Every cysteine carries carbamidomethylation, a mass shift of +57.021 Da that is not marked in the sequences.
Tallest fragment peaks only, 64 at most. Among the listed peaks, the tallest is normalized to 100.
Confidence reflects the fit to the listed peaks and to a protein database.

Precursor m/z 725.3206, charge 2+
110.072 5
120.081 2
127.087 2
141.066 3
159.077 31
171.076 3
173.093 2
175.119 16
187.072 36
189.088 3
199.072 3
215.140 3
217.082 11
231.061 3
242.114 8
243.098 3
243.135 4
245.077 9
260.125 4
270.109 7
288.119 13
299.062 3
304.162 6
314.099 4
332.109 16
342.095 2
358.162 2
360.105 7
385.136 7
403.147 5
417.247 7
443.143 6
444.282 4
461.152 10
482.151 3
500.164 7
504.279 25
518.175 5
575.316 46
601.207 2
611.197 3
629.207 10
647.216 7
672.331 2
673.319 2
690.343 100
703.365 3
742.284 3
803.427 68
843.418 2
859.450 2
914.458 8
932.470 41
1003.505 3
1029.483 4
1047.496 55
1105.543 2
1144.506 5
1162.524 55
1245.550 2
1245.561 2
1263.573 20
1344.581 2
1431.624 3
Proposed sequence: DATDDEIDASLER, probability 99%
Mass error: -0.0 ppm
Intensity explained: 91%
Backbone bonds with an ion: 11 of 12
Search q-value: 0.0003
Marked peaks:
159.08: a2
173.09: int. AT
175.12: y1
187.07: b2
189.09: int. TD-CO
199.07: int. TD-H2O
215.14: int. EI-CO
217.08: int. TD
231.06: int. DD
243.14: int. EI
245.08: int. DE
260.13: a3
270.11: b3-H2O
288.12: b3
304.16: y2
314.10: int. TDD-H2O
332.11: int. TDD
342.10: int. DDE-H2O
358.16: int. DEI
360.11: int. DDE
385.14: b4-H2O
403.15: b4
417.25: y3
461.15: int. TDDE
500.16: b5-H2O
504.28: y4
518.18: b5
575.32: y5
629.21: b6-H2O
647.22: b6
672.33: y6-H2O
673.32: y6-NH3
690.34: y6
742.28: b7-H2O
803.43: y7
914.46: y8-H2O
932.47: y8
1029.48: y9-H2O
1047.50: y9
1144.51: y10-H2O
1162.52: y10
1245.56: y11-H2O
1263.57: y11

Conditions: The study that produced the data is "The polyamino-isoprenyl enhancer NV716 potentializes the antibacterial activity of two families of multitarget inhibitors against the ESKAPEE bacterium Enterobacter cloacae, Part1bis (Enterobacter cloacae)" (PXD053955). The sample was sourced from Enterobacter cloacae. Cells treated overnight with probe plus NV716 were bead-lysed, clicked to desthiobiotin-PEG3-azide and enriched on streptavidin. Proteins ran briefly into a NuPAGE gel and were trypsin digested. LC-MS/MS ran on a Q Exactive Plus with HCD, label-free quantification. Sample conditions: strain: ATCC 23355; material: cell lysate; extract: streptavidin enrichment of click-labelled proteins. The proteins underwent trypsin digestion. Instrument of acquisition: Q Exactive Plus. Fragment peaks have been charge-reduced to 1+ wherever their charge could be determined.